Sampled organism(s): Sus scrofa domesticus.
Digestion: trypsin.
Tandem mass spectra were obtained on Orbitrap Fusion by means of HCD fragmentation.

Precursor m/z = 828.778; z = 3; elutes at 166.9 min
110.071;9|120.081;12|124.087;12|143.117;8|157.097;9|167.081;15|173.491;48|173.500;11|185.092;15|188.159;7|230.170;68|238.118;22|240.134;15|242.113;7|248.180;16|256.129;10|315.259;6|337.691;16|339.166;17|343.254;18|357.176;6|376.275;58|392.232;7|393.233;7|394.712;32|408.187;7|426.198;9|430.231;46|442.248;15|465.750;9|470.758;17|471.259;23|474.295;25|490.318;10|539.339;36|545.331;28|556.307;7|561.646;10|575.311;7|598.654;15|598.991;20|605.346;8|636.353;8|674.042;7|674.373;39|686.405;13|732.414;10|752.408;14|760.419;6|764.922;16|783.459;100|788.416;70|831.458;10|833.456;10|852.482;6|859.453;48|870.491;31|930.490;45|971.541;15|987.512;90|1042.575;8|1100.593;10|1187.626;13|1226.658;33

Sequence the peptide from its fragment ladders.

Taking the precursor at m/z 828.778 with its charge of 3+, we get a neutral mass of 2483.312 Da.

y ladder as read from the C-terminus, with water plus a proton (19.018) as the base:
y1 376.275: +357.257 = K(+229.16)
y2 539.339: +163.064 = Y
y3 686.405: +147.066 = F
y4 783.459: +97.054 = P
y5 870.491: +87.032 = S
y6 971.541: +101.050 = T
y7 1042.575: +71.034 = A
y9 1226.658: +184.083 = a gap that may be P + S (this step gives no order)
Gap between the last y ion and the whole peptide (MH+): 1257.66 = a gap that this step does not resolve

b-ion series, N-terminus onward, starting at 1.007 (a proton):
b1 343.254: +342.247 = L/I with the terminal +229.16
b2 474.295: +131.041 = M
b3 545.331: +71.036 = A
b4 674.373: +129.042 = E
b5 788.416: +114.043 = N
b6 859.453: +71.037 = A
b7 930.490: +71.037 = A
b8 987.512: +57.022 = G
b9 1100.593: +113.081 = L/I
b10 1187.626: +87.033 = S

Between the cleavages of b 1187.626 and y 1226.658, by the precursor mass: 71.04 = A

Combined: [+229.1629]-LMAENAAGLSA(184.083 Da)ATSPFYK[+229.1629]. These steps give only the mass of each gap. Leu and Ile weigh the same, so both are written L.

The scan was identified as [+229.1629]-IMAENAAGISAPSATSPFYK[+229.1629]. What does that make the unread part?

The gap of 184.083 is PS, calculated 184.085.
Whole peptide: calculated 2483.314 Da, measured 2483.312.

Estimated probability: 0.99
Fragment assignments: imm(F) at 120.081, internal PS-28 at 157.097, internal PS-18 at 167.081, internal PS at 185.092, intact tag at 230.170, internal SAP-18 at 238.118, internal SAP at 256.129, a1 at 315.259, b1 at 343.254, internal PSAT at 357.176, y1 at 376.275, y4^2 at 392.232, b2 at 474.295, y2 at 539.339, b3 at 545.331, y8-18^2 at 556.307, b4 at 674.373, y3 at 686.405, a5 at 760.419, y4 at 783.459, b5 at 788.416, a6 at 831.458, y5-18 at 852.482, b6 at 859.453, y5 at 870.491, b7 at 930.490, y6 at 971.541, b8 at 987.512, y7 at 1042.575, b9 at 1100.593, b10 at 1187.626, y9 at 1226.658